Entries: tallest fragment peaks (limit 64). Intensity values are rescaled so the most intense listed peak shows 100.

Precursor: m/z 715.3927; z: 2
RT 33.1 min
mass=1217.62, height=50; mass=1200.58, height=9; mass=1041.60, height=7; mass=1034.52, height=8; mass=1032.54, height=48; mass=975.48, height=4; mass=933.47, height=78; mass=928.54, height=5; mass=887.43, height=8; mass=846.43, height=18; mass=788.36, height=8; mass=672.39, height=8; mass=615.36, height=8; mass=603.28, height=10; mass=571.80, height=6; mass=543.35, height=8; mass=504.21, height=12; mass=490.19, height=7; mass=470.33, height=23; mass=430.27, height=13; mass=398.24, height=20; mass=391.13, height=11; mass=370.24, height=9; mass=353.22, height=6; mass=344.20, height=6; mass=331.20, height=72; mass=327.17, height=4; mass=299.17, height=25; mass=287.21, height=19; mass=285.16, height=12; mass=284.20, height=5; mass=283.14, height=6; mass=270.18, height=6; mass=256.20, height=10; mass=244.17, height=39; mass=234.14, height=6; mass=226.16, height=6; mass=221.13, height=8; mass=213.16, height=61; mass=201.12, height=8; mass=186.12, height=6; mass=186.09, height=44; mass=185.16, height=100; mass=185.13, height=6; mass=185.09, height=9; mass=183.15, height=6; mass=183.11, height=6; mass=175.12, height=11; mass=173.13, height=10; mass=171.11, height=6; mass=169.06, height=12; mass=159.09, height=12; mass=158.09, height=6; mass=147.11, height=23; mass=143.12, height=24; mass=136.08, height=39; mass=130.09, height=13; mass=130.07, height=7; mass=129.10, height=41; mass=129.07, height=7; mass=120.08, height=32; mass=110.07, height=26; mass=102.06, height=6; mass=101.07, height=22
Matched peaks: 101.07 = imm(Q); 102.06 = imm(E); 129.10 = y1-18; 130.09 = y1-17; 143.12 = internal LG-28; 147.11 = y1; 158.09 = internal GQ-28; 171.11 = internal LG; 185.09 = internal SP; 185.16 = a2; 186.09 = internal GQ; 213.16 = b2; 226.16 = y2-18; 244.17 = y2; 270.18 = b3; 285.16 = internal GQV; 299.17 = internal LGQ; 331.20 = y3; 370.24 = a4; 391.13 = internal SC(pam)E; 398.24 = b4; 430.27 = y4; 490.19 = internal VSC(pam)E; 504.21 = internal SC(pam)EL; 543.35 = y5; 571.80 = y10-18(2+); 672.39 = y6; 846.43 = y7; 887.43 = b8; 933.47 = y8; 1032.54 = y9; 1217.62 = y11
First choice: VLGQVSC(pam)ELVSPK
Probability: 0.90
Chemical formula: C62H108N16O20S | Share of listed intensity explained: 71% | Cleavages seen: 11 of 12 | Protein: Exosome complex component RRP45 (EXOSC9, Q06265) | Measured neutral mass: 1428.771 Da | Order not shown by the fragments: V1-L2

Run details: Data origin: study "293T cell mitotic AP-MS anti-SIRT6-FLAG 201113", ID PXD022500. This sample is of Homo sapiens origin. Recorded for this sample: strain: HEK293T; material: cells; treatment: paclitaxel (mitotic arrest); time: mitosis; medium: DMEM with 10% fetal bovine serum; extract: anti-FLAG immunoprecipitation, in-gel digest. The digest was prepared with trypsin. Instrument: Q Exactive HF, HCD.